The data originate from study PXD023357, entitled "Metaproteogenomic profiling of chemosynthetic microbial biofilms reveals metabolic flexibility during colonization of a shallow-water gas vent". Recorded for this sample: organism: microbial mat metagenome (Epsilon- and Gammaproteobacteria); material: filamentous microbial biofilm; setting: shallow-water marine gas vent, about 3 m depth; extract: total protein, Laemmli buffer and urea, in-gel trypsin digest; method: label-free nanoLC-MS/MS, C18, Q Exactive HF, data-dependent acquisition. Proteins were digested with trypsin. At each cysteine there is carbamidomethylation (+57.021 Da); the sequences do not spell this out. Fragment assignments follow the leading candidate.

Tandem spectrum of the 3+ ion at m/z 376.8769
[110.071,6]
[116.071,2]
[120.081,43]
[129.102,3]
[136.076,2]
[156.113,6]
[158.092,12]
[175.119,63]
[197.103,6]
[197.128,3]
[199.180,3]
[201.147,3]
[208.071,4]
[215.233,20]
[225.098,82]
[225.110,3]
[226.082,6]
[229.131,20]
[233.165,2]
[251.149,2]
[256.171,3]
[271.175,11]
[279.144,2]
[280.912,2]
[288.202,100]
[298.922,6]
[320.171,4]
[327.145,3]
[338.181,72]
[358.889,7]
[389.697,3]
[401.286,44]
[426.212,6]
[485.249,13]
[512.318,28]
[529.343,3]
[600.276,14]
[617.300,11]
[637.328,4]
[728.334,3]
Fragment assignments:
175.119 y1
288.202 y2
401.286 y3
201.147 y3 2+
529.343 y4
225.098 b2
338.181 b3
485.249 b4
600.276 b5
728.334 b6
158.092 y1-NH3
271.175 y2-NH3
512.318 y4-NH3
320.171 b3-H2O
197.103 a2
251.149 int HI
110.071 Imm-H
120.081 Imm-F
Best match: SHIFDQLLR
Estimated confidence: 0.99
Modified residues: none | Molecular formula: C51H81N15O14 | Bonds covered: 7 of 8